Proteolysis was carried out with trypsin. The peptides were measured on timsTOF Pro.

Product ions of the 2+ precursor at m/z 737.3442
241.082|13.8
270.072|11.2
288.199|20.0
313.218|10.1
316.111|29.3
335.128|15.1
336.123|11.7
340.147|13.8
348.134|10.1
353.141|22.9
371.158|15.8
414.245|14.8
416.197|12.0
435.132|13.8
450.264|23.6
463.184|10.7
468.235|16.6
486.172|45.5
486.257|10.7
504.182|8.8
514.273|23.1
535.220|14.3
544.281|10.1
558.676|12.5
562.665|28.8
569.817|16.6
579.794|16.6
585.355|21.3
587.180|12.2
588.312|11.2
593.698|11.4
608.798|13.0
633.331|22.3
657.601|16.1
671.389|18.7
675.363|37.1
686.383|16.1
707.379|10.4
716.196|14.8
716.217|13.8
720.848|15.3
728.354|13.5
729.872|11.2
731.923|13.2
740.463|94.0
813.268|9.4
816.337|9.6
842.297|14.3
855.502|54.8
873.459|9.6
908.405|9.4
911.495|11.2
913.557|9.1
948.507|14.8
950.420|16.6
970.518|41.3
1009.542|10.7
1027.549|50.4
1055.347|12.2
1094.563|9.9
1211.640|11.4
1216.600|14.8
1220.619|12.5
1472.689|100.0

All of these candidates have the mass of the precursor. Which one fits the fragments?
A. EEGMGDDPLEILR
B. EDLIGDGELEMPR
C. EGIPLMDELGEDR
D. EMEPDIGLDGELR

A; EEGMGDDPLEILR. A count of matched b and y ions gives 9 for A, 1 for B, 0 for C and 1 for D.

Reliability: 99%
Ion assignments:
- b2-H2O, 241.082
- y2, 288.199
- b3, 316.111
- b5-H2O, 486.172
- b5, 504.182
- y9++, 514.273
- y10++, 579.794
- b7-H2O, 716.217
- p-H2O++, 728.354
- y6, 740.463
- b8-H2O, 813.268
- y7, 855.502
- y8, 970.518
- y9-H2O, 1009.542
- y9, 1027.549